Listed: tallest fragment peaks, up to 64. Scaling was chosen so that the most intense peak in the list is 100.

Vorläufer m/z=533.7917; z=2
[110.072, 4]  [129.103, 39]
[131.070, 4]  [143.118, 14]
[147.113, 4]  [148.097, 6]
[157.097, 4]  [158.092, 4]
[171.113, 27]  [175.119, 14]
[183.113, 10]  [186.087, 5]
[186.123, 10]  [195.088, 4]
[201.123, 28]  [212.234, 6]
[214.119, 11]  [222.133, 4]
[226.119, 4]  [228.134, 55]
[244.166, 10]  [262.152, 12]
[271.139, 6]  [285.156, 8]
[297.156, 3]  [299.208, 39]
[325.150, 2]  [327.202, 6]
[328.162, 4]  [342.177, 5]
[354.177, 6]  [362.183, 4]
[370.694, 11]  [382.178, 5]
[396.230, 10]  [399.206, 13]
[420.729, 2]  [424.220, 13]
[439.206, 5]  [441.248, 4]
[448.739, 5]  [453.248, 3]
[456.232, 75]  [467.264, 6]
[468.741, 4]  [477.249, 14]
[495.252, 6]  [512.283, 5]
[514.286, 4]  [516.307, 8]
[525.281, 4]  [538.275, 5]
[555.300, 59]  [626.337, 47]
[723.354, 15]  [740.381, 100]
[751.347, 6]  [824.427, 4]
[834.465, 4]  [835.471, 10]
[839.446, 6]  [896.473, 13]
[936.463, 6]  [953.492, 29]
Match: LGGVNAVGHSR
Posterior probability: 99%
Not ruled out: nothing close
Mass error: +0.8 ppm; Taxon: Homo sapiens; Neutral mass: 1065.569 Da; Stretches of unproven order: none
What each peak is:
[110.072, 4][H immonium]  [129.103, 39][int GV-CO]
[131.070, 4][?]  [143.118, 14][a2]
[147.113, 4][?]  [148.097, 6][?]
[157.097, 4][int GV]  [158.092, 4][y1-NH3]
[171.113, 27][b2]  [175.119, 14][y1]
[183.113, 10][?]  [186.087, 5][int NA]
[186.123, 10][int VN-CO]  [195.088, 4][int GH]
[201.123, 28][?]  [212.234, 6][?]
[214.119, 11][int VN]  [222.133, 4][?]
[226.119, 4][?]  [228.134, 55][b3]
[244.166, 10][?]  [262.152, 12][y2]
[271.139, 6][int GVN]  [285.156, 8][int VNA]
[297.156, 3][?]  [299.208, 39][a4]
[325.150, 2][?]  [327.202, 6][b4]
[328.162, 4][int GGVN]  [342.177, 5][int GVNA]
[354.177, 6][?]  [362.183, 4][y7-NH3++]
[370.694, 11][y7++]  [382.178, 5][?]
[396.230, 10][?]  [399.206, 13][y3]
[420.729, 2][?]  [424.220, 13][b5-NH3]
[439.206, 5][y4-NH3]  [441.248, 4][b5]
[448.739, 5][y9++]  [453.248, 3][?]
[456.232, 75][y4]  [467.264, 6][?]
[468.741, 4][y10-NH3++]  [477.249, 14][y10++]
[495.252, 6][b6-NH3]  [512.283, 5][b6]
[514.286, 4][?]  [516.307, 8][?]
[525.281, 4][parent-NH3++]  [538.275, 5][y5-NH3]
[555.300, 59][y5]  [626.337, 47][y6]
[723.354, 15][y7-NH3]  [740.381, 100][y7]
[751.347, 6][?]  [824.427, 4][?]
[834.465, 4][?]  [835.471, 10][?]
[839.446, 6][y8]  [896.473, 13][y9]
[936.463, 6][y10-NH3]  [953.492, 29][y10]

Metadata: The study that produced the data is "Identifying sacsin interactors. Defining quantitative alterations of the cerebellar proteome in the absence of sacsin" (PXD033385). The study's record names Homo sapiens and Mus musculus. Proteins were digested with trypsin. The data were collected using HCD fragmentation.